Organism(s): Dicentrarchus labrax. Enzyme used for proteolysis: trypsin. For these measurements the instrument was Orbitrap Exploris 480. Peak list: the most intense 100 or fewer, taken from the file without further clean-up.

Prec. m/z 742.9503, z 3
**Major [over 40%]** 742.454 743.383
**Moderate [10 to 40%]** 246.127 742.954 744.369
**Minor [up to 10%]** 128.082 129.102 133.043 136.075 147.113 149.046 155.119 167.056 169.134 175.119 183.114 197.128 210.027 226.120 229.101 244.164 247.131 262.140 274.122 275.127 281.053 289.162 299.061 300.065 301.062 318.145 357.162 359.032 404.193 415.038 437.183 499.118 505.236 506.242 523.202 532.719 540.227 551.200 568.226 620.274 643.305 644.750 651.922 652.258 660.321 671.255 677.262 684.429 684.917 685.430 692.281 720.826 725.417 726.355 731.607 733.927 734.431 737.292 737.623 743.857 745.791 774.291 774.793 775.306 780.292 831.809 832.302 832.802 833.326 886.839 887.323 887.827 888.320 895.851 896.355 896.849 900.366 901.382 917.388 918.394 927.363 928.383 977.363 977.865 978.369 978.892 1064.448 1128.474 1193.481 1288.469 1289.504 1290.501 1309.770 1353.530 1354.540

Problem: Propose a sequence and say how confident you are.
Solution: C(+57.02)LYQN(+0.98)GHC(+57.02)EHFC(+57.02)DGSGER
Assignment confidence: near certain

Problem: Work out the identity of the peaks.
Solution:
- p^3, 742.95
- a(2), 246.13
- y(16)^2, 977.36
- y(16)^2 13C, 977.87
- b(2), 274.12
- y(1), 175.12
- y(5), 505.24
- y(15)-NH3^2, 887.32
- y(16)^2 13C2, 978.37
- y(14)^2, 831.81
- y(13)^2, 774.29
- y(15)-NH3^2 13C, 887.83
- immonium Y, 136.08
- y(7), 780.29
- y(8), 927.36
- a(1), 133.04
- y(13)^2 13C, 774.79
- b(3), 437.18
- b(6), 737.29
- a(2) 13C, 247.13
- y(15)^2, 895.85
- y(12)^2, 745.79
- y(6), 620.27
- y(15)-H2O^2, 886.84
- y(5) 13C, 506.24
- y(11)^2, 677.26
- y(10), 1193.48
- y(15)^2 13C2, 896.85
- y(15)^2 13C, 896.36
- b(2) 13C, 275.13
- y(9)^2, 532.72

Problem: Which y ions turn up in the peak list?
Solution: y1, y5, y6, y7, y8, y9, y10, y11, y12, y13, y14, y15 and y16.

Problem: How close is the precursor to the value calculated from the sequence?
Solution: The theoretical value, m/z 742.9511, yields a relative error of -1.0 ppm.

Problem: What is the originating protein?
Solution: Coagulation factor VIIi (A0A8C4HB75), residues 149 to 166; it is shared, with other genes numbering 7.

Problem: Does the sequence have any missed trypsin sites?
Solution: There are none.